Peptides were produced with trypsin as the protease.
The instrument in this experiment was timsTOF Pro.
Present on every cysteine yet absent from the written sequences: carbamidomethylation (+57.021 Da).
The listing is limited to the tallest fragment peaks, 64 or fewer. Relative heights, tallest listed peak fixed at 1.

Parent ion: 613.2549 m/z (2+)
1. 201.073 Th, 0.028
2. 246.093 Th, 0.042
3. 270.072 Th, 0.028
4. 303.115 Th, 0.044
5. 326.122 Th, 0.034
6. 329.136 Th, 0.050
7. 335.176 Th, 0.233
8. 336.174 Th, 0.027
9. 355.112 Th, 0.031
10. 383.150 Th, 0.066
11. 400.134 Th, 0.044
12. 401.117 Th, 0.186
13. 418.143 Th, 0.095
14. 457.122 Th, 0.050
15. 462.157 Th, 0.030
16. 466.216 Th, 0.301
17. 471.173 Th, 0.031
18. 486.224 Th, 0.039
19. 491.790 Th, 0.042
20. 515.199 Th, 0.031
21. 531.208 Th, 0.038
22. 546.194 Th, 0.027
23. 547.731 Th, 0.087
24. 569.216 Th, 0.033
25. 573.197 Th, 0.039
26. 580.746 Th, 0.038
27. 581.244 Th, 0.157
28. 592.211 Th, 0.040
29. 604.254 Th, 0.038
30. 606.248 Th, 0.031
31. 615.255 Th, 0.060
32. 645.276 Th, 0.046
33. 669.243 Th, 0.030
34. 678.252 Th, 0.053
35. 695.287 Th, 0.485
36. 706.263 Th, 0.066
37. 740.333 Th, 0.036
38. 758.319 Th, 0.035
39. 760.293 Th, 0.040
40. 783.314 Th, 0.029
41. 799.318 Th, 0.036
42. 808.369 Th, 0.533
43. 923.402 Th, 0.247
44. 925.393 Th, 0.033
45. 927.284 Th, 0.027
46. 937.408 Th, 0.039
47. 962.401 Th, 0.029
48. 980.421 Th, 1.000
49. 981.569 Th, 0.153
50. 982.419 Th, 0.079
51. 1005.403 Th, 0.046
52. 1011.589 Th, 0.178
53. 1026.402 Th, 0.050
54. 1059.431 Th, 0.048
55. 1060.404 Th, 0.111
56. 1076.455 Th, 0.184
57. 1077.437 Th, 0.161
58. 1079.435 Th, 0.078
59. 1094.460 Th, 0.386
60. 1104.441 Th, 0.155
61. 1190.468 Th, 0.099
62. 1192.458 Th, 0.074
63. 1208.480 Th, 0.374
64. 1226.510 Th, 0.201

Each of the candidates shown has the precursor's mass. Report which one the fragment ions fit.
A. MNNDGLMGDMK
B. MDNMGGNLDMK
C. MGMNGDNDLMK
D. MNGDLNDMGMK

D.

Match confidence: 99%
Peak labels: 246.093 (b2+); 303.115 (b3+); 335.176 (y3+); 400.134 (b4-H2O+); 401.117 (b4-NH3+); 418.143 (b4+); 466.216 (y4+); 547.731 (y10++); 581.244 (y5+); 604.254 (prec-H2O++); 645.276 (b6+); 678.252 (y6-NH3+); 695.287 (y6+); 760.293 (b7+); 808.369 (y7+); 923.402 (y8+); 962.401 (y9-H2O+); 980.421 (y9+); 1076.455 (y10-H2O+); 1077.437 (y10-NH3+); 1094.460 (y10+)